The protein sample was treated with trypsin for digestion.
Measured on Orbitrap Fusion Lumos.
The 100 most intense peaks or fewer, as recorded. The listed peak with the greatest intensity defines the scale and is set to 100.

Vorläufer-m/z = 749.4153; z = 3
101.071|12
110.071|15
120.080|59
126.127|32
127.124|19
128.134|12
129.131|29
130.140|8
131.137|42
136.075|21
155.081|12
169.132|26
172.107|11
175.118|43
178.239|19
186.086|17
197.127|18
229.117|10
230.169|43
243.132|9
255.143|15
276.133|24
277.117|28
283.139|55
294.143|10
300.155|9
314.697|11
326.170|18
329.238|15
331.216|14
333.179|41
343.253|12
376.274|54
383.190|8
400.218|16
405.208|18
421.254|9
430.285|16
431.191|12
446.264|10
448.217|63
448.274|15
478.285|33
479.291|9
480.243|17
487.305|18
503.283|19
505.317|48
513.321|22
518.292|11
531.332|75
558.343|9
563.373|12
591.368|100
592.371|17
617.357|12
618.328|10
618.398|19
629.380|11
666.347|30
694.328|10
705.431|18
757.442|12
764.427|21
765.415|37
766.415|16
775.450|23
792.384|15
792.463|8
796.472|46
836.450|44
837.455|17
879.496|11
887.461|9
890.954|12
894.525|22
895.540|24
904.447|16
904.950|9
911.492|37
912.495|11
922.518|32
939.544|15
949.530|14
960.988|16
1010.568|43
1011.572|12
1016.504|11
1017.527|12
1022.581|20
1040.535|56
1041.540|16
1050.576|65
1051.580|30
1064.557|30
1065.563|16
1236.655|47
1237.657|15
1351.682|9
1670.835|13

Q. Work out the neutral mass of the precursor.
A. The expression (m/z − 1.00728) × 3 evaluates to 2245.224 Da.

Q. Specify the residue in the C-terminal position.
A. Residue: arginine (R).

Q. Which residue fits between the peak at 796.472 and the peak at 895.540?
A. The gap equals 99.068 and corresponds to valine (V), which has a residue mass of 99.068.

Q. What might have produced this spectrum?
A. (+229.16)-VTTPPAVDPVEFFVLTER [firm]

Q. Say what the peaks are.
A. 120.080 F immonium; 126.127 reporter; 127.124 reporter; 128.134 reporter; 129.131 reporter; 130.140 reporter; 131.137 reporter; 175.118 y1; 230.169 tag ion; 300.155 int(TTP); 326.170 int(PVE); 329.238 b1; 383.190 int(PAVD); 405.208 y3; 430.285 b2; 480.243 int(PPAVD); 513.321 b3-H2O; 518.292 y4; 531.332 b3; 617.357 y5; 764.427 y6; 796.472 b6; 895.540 b7; 911.492 y7; 912.495 y7 13C; 1010.568 b8; 1011.572 b8 13C; 1040.535 y8; 1041.540 y8 13C; 1236.655 y10; 1237.657 y10 13C; 1351.682 y11